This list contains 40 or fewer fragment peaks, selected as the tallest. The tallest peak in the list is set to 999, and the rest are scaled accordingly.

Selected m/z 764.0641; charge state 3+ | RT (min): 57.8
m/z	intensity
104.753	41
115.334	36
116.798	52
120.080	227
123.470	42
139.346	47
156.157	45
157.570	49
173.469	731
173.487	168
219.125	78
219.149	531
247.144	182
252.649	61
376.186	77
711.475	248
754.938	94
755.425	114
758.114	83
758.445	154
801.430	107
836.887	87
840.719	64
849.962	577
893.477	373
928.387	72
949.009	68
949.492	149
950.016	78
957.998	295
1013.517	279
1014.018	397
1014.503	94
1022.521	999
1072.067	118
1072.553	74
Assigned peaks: 711.475 (y7), 801.430 (y14 2+), 849.962 (y15 2+ +P), 893.477 (y16 2+ +S), 957.998 (y17 2+ +E), 1022.521 (y18 2+ +E), 1072.067 (y19 2+ +V), 247.144 (b2 +FV), 376.186 (b3 +E), 949.492 (y17-NH3 2+), 1013.517 (y18-H2O 2+), 1014.018 (y18-NH3 2+), 219.149 (a2), 120.080 (immonium F)
Candidates:
1. FVEESPSFNHEYLPIAGLLK, 0.90
PTMs: none; Calculated mass: 2289.1681 Da; Error: +1.0 ppm; Matched intensity: 66%; Source protein: aspartate transaminase (caa1, B6K3W4); Residues: 59-78; Species: Schizosaccharomyces japonicus

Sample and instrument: Sampled organism(s): Schizosaccharomyces japonicus. Cells lysed in RIPA buffer; biotinylated proteins captured on streptavidin beads, trypsin-digested, desalted on SOLAµ plates; label-free nanoLC-MS/MS (Easy-nLC 1200, 60-min C18 gradient) on Orbitrap Fusion; MaxQuant search. The sample: material: vegetative cells; genotype: parental strain (untagged); treatment: no bait (parental control); extract: streptavidin enrichment of biotinylated proteins. Peptides were produced with trypsin as the protease. The fragmentation method was HCD, and the measurements were made on Orbitrap Fusion.